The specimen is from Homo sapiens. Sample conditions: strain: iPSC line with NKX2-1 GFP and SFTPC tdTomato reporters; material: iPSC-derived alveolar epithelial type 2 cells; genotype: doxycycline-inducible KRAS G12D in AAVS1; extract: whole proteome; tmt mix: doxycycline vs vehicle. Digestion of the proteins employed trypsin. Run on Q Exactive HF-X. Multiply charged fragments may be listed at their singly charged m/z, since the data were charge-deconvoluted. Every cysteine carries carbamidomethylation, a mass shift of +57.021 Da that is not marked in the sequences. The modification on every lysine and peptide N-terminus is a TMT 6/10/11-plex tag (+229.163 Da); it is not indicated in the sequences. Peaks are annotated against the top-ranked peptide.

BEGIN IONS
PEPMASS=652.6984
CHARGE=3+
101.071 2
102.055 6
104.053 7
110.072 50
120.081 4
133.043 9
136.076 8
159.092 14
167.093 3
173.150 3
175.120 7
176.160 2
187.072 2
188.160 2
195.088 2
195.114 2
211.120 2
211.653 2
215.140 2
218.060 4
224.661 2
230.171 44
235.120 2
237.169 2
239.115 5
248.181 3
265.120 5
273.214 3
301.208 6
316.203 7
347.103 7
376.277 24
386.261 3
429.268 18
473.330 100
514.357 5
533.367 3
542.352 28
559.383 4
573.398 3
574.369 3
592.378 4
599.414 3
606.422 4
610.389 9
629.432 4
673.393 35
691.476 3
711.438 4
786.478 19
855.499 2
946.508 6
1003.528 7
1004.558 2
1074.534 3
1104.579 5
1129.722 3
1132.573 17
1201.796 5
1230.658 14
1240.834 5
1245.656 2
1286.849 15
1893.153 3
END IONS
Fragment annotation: {"imm(Q)": 101.071, "imm(E)": 102.055, "imm(M)": 104.053, "imm(H)": 110.072, "imm(C(cam))": 133.043, "GE internal": 187.072, "TH-CO internal": 211.120, "IT internal": 215.140, "CG internal": 218.060, "intact tag": 230.171, "HP internal": 235.120, "y2(2+)": 237.169, "TH internal": 239.115, "a1": 273.214, "b1": 301.208, "CGE internal": 347.103, "y1": 376.277, "b2": 429.268, "y2": 473.330, "a3": 514.357, "b3": 542.352, "y3-H2O": 592.378, "y3": 610.389, "b4": 673.393, "y4": 711.438, "b5": 786.478, "b6": 946.508, "b7": 1003.528, "a8": 1104.579, "b8": 1132.573, "b9": 1245.656}
Likeliest peptide: AQIMLCGEITHPK (99%)
Elemental formula: C80[13C]8H148N20[15N]2O23S2; Theoretical neutral mass: 1955.0738 Da; Precursor error: -0.2 ppm; Share of listed intensity explained: 75%; Backbone bonds with an ion: 12 of 12; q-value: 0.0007; Neutral mass: 1955.073 Da